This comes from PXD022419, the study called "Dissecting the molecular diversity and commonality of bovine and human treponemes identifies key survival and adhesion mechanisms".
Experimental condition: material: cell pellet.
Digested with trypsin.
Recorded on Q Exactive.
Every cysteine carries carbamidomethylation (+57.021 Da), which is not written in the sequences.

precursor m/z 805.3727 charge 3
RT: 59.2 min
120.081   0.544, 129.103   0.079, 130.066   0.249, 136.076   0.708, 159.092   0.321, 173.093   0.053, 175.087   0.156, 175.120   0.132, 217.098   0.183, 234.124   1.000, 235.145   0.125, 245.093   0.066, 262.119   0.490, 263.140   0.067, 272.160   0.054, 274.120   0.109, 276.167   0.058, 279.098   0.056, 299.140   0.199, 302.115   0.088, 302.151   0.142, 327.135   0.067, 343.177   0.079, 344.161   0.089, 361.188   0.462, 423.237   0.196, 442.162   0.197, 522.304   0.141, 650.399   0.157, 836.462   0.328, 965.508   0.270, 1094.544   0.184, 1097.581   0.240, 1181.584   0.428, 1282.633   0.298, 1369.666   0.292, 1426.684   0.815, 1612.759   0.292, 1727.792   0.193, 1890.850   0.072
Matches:
- NFVYYDWGSTSEEGEKVFTR (confidence 99%)
Modified residues: none; Formula: C110H152N26O36; Theoretical neutral mass: 2413.0863 Da; Error: +4.1 ppm; Bond coverage: 17 of 19; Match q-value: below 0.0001; Protein match: Lipoprotein (TPHV1_20209, A0A0B7GVU3); Location: 228-247; Residues the ladder does not order: N1-F2, G14-E15
Fragment assignments:
  120.08 imm F
  136.08 imm Y
  159.09 imm W
  175.12 y1
  234.12 a2
  235.15 int(VY-28)
  245.09 b2-17
  262.12 b2
  263.14 int(VY)
  274.12 int(DW-28)
  276.17 y2
  279.10 int(YD)
  299.14 int(YY-28)
  302.12 int(DW)
  327.14 int(YY)
  343.18 b3-18
  344.16 b3-17
  361.19 b3
  423.24 y3
  442.16 int(YYD)
  522.30 y4
  650.40 y5
  836.46 y7
  965.51 y8
  1094.54 y9
  1181.58 y10
  1282.63 y11
  1369.67 y12
  1426.68 y13
  1612.76 y14
  1727.79 y15
  1890.85 y16